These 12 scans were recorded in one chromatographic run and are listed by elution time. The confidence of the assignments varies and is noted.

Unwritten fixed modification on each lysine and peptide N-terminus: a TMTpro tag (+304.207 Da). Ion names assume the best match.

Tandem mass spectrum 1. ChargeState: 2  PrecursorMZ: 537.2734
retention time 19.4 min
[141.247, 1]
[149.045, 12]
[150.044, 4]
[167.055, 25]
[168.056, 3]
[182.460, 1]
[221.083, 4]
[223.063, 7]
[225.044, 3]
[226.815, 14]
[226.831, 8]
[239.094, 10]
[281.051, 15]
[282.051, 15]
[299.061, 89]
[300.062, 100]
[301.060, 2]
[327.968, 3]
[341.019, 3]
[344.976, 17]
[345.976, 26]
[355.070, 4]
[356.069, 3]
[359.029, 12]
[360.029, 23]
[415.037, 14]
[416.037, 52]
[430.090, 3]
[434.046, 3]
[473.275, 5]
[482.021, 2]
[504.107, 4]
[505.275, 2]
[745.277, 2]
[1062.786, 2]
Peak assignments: -
Call: none found

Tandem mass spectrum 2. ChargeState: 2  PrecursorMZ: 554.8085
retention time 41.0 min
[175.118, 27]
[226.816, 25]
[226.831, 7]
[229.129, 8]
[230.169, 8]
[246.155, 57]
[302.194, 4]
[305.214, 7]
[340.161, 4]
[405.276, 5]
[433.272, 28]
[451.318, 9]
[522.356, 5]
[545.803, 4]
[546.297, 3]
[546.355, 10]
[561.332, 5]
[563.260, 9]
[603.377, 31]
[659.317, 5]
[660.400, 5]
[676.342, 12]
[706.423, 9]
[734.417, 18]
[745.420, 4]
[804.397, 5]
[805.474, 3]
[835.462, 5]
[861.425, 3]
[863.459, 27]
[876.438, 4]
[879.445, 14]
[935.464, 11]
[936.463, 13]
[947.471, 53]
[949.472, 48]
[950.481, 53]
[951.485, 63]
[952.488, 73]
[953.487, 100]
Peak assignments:
* 175.118 = y1 +R
* 246.155 = y2 +A
* 563.260 = y5 +GME
* 676.342 = y6 +I
* 433.272 = b1 +Q
* 546.355 = b2 +I
* 603.377 = b3 +G
* 734.417 = b4 +M
* 863.459 = b5 +E
* 229.129 = y2-NH3
* 659.317 = y6-NH3
* 405.276 = a1
* 706.423 = a4
* 835.462 = a5
* 545.803 = parent-H2O^2
* 546.297 = parent-NH3^2
* 305.214 = tag ion
Call: QIGMEAR
Match probability: 90%
Mods: only the fixed ones; Theoretical neutral mass: 1107.6031 Da; Protein's organism: Bdellovibrio bacteriovorus

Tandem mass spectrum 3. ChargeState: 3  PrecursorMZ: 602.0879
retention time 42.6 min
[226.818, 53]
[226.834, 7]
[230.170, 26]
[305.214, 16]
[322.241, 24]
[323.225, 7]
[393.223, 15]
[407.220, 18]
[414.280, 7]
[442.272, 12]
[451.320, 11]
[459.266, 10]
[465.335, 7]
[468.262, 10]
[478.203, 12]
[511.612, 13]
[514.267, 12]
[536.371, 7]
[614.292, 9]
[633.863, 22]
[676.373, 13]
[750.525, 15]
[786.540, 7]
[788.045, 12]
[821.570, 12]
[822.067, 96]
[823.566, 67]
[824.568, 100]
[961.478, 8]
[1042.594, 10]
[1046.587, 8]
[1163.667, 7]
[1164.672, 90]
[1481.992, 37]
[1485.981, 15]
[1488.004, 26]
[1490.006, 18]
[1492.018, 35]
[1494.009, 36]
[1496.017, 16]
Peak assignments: -
Call: none found

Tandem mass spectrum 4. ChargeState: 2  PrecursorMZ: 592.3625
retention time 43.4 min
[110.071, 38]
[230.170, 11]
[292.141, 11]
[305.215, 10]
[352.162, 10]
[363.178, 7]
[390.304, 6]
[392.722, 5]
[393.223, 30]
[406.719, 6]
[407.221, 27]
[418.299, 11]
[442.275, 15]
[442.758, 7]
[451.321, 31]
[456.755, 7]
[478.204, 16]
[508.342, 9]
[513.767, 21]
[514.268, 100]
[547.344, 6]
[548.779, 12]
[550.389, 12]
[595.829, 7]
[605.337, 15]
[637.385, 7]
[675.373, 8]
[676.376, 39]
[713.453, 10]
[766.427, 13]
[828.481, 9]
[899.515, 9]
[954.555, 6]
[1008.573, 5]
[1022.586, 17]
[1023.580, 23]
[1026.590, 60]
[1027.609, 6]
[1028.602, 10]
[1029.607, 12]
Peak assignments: -
Call: no confident match

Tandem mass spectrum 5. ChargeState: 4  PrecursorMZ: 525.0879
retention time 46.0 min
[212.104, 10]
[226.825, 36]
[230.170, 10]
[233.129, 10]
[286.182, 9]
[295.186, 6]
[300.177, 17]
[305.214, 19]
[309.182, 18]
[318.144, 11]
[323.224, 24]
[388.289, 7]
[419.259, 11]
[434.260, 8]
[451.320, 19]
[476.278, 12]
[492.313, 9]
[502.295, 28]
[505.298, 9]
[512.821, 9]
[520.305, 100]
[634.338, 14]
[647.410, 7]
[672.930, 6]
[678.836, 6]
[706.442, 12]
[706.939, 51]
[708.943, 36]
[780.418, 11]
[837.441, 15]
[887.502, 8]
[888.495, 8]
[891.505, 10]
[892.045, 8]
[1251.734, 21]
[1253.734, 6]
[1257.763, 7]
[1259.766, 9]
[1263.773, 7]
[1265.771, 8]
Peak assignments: -
Call: unknown

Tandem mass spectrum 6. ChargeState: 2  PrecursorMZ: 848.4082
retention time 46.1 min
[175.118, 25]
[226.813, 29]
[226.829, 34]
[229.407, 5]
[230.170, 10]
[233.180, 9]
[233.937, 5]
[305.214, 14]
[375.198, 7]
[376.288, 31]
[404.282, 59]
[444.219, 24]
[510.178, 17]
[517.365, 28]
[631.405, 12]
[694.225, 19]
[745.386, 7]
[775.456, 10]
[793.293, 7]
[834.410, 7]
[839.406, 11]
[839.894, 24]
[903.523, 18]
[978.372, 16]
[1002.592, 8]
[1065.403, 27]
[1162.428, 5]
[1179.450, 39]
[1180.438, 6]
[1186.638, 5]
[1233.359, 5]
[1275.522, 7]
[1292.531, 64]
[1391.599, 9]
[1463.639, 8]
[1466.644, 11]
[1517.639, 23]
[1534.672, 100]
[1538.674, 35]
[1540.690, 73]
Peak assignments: -
Call: not identified

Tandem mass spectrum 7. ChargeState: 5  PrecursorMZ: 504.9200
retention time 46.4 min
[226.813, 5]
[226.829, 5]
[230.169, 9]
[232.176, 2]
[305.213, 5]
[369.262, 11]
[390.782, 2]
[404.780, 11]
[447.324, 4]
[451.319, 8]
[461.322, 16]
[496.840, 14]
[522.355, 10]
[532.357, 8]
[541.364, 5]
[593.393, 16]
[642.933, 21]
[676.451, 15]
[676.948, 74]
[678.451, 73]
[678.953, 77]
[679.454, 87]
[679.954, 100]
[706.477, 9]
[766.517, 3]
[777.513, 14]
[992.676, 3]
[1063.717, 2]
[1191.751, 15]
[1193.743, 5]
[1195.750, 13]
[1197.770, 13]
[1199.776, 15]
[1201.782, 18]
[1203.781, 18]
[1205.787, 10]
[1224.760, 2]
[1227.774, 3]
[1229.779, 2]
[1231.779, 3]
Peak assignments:
* 451.319 = y1 +K
* 522.355 = y2 +A
* 593.393 = y3 +A
* 369.262 = b1^2 +K
* 404.780 = b2^2 +A
* 461.322 = b3^2 +L
* 642.933 = b6^2 +HLL
* 305.213 = tag ion
Call: KALHLLSLIENSAAK
Match probability: 90%
Mods: only the fixed ones; Theoretical neutral mass: 2519.5621 Da; Protein's organism: Bdellovibrio bacteriovorus

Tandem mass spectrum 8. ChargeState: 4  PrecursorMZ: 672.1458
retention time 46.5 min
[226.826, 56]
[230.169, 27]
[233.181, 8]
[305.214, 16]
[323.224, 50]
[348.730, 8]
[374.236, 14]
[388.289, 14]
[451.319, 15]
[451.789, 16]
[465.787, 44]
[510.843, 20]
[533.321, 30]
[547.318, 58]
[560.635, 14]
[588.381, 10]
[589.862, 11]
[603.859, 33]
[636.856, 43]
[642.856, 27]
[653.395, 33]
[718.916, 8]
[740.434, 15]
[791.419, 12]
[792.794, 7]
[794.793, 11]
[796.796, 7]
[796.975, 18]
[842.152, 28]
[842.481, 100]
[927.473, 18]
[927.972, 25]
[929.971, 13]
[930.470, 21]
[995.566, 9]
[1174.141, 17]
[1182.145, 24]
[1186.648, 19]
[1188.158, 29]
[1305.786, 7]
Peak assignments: -
Call: unassigned

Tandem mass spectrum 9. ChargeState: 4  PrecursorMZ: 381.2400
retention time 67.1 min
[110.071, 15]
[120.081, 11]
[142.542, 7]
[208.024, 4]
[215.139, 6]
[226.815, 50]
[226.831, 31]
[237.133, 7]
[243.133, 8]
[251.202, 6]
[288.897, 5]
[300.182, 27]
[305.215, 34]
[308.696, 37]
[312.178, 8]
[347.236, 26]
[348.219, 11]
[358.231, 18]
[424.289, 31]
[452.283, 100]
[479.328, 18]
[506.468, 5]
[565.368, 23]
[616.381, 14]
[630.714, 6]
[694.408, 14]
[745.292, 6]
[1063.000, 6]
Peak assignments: -
Call: no confident match

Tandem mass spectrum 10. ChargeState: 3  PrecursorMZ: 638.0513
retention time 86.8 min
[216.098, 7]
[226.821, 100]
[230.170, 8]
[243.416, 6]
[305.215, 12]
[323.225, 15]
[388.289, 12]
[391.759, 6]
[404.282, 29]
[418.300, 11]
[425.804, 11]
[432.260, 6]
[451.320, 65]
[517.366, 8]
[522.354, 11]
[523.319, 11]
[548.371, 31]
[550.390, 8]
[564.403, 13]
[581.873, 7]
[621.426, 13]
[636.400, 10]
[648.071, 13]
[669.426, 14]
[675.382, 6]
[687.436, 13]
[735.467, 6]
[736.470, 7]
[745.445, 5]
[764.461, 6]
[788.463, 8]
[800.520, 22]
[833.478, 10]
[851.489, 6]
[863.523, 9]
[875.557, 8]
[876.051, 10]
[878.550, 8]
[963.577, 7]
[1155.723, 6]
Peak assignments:
* 451.320 = y1 +K
* 548.371 = y2 +P
* 523.319 = b2 +AF
* 636.400 = b3 +L
* 764.461 = b4 +Q
* 851.489 = b5 +S
* 833.478 = b5-H2O
* 736.470 = a4
* 305.215 = tag ion
Call: AFLQSLTGELPK
Match probability: 90%
Mods: only the fixed ones; Theoretical neutral mass: 1911.1326 Da; Protein's organism: Bdellovibrio bacteriovorus

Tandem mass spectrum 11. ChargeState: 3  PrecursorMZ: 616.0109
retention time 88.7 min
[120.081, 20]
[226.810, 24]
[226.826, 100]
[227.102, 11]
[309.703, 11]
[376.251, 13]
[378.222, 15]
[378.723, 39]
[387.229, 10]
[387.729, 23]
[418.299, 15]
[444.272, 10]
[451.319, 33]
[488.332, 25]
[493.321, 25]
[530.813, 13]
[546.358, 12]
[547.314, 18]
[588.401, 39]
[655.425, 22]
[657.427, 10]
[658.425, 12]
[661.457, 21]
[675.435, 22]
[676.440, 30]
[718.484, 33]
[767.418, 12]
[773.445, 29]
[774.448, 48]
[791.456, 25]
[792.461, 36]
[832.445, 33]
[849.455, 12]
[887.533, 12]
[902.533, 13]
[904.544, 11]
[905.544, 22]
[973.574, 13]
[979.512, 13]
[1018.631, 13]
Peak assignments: -
Call: no confident match

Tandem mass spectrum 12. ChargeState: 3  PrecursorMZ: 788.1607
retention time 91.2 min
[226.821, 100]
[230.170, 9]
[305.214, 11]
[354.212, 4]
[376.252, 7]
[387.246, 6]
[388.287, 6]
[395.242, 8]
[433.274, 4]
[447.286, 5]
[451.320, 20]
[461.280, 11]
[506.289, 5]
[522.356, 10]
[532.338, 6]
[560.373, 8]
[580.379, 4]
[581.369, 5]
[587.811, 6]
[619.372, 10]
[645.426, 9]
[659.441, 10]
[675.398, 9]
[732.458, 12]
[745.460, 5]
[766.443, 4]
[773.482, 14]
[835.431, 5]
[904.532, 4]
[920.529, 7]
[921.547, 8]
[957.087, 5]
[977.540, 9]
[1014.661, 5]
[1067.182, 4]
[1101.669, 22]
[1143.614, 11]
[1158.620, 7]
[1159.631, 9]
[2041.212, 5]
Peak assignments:
* 451.320 = y1 +K
* 1014.661 = y3 +MK
* 581.369 = y4^2 +F
* 376.252 = b1 +A
* 447.286 = b2 +A
* 560.373 = b3 +L
* 659.441 = b4 +V
* 305.214 = tag ion
Call: AALVTSGLLAFMKK
Match probability: 95%
Mods: only the fixed ones; Theoretical neutral mass: 2361.4639 Da; Protein's organism: Bdellovibrio bacteriovorus

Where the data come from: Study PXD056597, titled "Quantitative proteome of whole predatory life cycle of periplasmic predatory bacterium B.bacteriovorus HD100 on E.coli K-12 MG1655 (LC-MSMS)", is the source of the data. The analysed material came from Bdellovibrio bacteriovorus HD100. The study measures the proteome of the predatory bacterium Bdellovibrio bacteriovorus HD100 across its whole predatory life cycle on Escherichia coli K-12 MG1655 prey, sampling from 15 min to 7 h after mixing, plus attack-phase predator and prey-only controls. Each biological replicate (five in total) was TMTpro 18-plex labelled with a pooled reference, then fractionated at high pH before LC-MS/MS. Recorded for this sample: strain: HD100 and K-12 MG1655; material: cell pellet; genotype: wild type; medium: Ca/HEPES buffer. Protease for the digest: trypsin. These spectra were measured on Orbitrap Fusion Lumos.